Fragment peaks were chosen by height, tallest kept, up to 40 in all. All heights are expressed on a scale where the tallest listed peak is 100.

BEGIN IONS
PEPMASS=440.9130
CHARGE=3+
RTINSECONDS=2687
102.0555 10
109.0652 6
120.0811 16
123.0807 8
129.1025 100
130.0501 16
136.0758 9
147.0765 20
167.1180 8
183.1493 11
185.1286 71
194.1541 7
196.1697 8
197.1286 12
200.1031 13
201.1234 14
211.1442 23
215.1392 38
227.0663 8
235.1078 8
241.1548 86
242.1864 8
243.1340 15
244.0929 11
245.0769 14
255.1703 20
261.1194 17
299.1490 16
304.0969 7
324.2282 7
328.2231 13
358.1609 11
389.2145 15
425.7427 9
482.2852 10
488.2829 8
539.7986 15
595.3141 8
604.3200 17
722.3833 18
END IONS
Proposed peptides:
1. LEDLKSFVKNQ, probability 0.99
Formula: C59H97N15O19
Theoretical neutral mass: 1319.7085 Da
Mass error: +6.5 ppm
Share of listed intensity explained: 35%
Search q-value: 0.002
Protein match: Complement component 1 Q subcomponent-binding protein, mitochondrial (C1qbp, O35658)
Taxon: Mus musculus
Neutral mass: 1319.717 Da
Fragment assignments: a2 215.1392, y1 147.0765, y6 722.3833, y10 2+ 604.3200, y2 261.1194, imm(F) 120.0811, y1-NH3 130.0501, y3 389.2145, y9 2+ 539.7986, b2 243.1340, y2-NH3 244.0929, b3 358.1609, imm(E) 102.0555, y8 2+ 482.2852, y7 2+ 425.7427, y10-H2O 2+ 595.3141, y4 488.2829

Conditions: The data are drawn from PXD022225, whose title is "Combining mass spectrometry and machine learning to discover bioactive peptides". The sample material stems from Mus musculus. Sample conditions: material: brain; strain: C57BL/KS; genotype: Lepr db/+; health: lean control; time: age 15 weeks. The peptides were not produced by a protease digestion step. Precursors were fragmented using HCD.